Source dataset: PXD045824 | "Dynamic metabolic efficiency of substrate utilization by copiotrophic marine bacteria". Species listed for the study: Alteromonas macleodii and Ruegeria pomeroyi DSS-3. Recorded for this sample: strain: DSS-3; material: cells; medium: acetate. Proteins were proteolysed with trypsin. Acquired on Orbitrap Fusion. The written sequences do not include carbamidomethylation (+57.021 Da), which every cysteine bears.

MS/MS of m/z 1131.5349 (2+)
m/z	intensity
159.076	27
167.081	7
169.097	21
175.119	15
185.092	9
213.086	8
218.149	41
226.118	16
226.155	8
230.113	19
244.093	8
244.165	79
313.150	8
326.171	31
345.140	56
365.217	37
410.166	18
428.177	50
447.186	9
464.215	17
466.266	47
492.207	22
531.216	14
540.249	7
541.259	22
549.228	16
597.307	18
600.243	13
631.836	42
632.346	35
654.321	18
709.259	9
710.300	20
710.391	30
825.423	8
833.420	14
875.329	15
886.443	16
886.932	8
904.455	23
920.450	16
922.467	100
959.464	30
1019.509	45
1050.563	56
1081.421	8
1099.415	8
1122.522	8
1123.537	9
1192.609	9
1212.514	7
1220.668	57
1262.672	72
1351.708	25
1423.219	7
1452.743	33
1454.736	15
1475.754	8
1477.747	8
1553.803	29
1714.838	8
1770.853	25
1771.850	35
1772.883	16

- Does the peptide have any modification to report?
  No, none to report.

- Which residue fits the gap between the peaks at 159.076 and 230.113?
  The gap amounts to 71.037; the matching residue is alanine (A) at residue mass 71.037.

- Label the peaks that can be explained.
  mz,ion
159.076,b_2
185.092,internal PD-CO
213.086,internal PD
218.149,y_2
226.155,internal KP
230.113,b_3
244.093,internal GAD
326.171,internal PDL
345.140,b_4
365.217,y_3
464.215,a_5
466.266,y_4
492.207,b_5
531.216,b_6-H2O
549.228,b_6
597.307,y_5
709.259,b_7
710.391,y_6
825.423,y_7
904.455,y_8-H2O
922.467,y_8
959.464,y_17 2+
1050.563,y_9
1099.415,b_11
1122.522,p-H2O 2+
1220.668,y_11
1351.708,y_12
1452.743,y_13
1553.803,y_14
1770.853,y_16
1771.850,y_16 isotope

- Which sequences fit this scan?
  TGADFGCTTMGIKPDLMTFAK
Confidence: confident

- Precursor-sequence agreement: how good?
  By calculation the m/z is 1131.5338, which means an error of +1.0 ppm.